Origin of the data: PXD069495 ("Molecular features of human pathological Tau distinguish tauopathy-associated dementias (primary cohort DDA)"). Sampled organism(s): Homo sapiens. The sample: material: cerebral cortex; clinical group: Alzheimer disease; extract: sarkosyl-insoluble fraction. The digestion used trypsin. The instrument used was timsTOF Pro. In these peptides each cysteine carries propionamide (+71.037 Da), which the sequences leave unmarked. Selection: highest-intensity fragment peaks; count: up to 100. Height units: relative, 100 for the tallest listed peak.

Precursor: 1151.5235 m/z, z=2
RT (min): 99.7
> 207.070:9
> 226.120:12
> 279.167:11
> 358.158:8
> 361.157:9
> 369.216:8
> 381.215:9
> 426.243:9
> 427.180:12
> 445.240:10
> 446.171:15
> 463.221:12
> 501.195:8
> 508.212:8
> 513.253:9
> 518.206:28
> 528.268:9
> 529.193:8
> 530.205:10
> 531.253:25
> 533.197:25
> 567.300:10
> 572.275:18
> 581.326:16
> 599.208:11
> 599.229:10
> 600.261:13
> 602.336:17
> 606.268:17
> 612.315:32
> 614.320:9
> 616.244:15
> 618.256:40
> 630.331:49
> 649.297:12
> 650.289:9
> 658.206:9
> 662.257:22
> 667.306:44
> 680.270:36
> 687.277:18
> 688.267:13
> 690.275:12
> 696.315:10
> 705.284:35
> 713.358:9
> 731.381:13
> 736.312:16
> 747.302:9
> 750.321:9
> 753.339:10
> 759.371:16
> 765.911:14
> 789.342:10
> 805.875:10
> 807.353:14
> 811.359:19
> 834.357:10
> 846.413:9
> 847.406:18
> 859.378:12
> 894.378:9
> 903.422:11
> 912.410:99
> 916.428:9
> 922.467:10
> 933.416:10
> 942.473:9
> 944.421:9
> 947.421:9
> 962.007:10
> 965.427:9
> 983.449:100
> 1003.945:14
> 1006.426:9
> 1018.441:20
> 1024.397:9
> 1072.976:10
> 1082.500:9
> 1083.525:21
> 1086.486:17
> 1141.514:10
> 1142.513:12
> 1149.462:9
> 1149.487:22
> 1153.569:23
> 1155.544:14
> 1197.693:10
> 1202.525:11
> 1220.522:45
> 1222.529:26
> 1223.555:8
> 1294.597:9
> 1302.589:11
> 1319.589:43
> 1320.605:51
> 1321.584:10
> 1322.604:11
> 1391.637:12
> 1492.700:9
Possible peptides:
  VSCLGVTDDGMAVATGSWDSFL - high
Calculated monoisotopic mass: 2301.0293 Da; Mass error: +1.4 ppm; Backbone bonds with an ion: 13 of 21; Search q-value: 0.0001; Termini: one end was not made by the enzyme; Order taken from the database: V1-C3, L4-G5, D9-G10, G16-S17, W18-S20, F21-L22
Explained peaks:
- y2, 279.167
- y5, 667.306
- y7, 811.359
- y8, 912.410
- y9, 983.449
- y10, 1082.500
- y11, 1153.569
- b3, 361.157
- b5, 531.253
- b6, 630.331
- b7, 731.381
- b8, 846.413
- b10, 1018.441
- b11, 1149.487
- b12, 1220.522
- b13, 1319.589
- y4-18, 463.221
- y5-18, 649.297
- y9-18, 965.427
- b5-18, 513.253
- b6-18, 612.315
- b7-18, 713.358
- b12-18, 1202.525
- parent-18^2+, 1142.513